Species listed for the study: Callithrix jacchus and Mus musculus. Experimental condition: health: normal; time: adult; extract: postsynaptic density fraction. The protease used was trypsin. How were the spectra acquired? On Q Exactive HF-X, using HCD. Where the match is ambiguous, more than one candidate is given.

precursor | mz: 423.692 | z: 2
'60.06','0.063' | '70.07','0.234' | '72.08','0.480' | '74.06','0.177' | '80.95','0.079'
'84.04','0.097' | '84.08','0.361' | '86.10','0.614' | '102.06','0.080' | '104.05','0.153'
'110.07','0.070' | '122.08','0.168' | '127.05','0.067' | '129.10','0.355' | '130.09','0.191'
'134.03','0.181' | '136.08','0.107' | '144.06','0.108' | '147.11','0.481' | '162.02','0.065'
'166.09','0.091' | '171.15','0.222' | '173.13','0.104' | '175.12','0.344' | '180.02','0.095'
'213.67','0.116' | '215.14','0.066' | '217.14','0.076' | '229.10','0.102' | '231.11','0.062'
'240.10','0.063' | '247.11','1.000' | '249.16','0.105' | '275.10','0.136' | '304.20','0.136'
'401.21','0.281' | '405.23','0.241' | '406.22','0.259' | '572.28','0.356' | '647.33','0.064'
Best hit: C[+58.0055]LGNPER
Probability: 55%
Neutral mass: 845.369 Da
Fragment assignments:
y1: 175.12
y3: 401.21
y5: 572.28
b2: 275.10
a1: 134.03
a2: 247.11
imm(P): 70.07
imm(E-18): 84.04
imm(L/I): 86.10
imm(E): 102.06